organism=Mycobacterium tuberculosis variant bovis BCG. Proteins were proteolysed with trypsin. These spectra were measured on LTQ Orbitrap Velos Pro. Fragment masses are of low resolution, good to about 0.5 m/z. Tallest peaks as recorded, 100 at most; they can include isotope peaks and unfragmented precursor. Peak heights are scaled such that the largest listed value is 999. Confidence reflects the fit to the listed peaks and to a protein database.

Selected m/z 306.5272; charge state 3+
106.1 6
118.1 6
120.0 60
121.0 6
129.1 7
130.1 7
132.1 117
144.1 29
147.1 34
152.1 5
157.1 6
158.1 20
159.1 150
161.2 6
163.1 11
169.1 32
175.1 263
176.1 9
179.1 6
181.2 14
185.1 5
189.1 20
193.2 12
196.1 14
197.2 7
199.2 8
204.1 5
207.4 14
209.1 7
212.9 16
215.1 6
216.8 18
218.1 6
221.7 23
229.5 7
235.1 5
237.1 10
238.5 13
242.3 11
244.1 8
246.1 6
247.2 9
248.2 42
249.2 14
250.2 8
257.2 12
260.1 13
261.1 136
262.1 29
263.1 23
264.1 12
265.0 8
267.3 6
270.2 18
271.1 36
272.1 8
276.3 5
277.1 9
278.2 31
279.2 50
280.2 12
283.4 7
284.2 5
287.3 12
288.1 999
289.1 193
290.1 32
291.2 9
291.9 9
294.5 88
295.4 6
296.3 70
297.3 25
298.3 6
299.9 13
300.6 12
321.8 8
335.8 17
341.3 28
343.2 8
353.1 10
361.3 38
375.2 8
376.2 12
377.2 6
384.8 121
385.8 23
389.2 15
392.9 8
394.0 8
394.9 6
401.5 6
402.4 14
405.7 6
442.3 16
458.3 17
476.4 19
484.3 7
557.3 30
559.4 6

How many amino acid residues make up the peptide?
Its length is 8 residues.

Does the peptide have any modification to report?
No, nothing to report.

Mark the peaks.
* 147.1 = y1
* 248.2 = y2
* 279.2 = b5^2
* 288.1 = b2
* 341.3 = b3-18
* 361.3 = y3
* 384.8 = y7-18^2
* 557.3 = b5

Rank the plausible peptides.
{"MRAVVITK": "almost certain"}

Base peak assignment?
The identity of the m/z 288.1 peak is b2: the first 2 residues (MR), charge 1+.

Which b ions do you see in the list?
b2 and b5.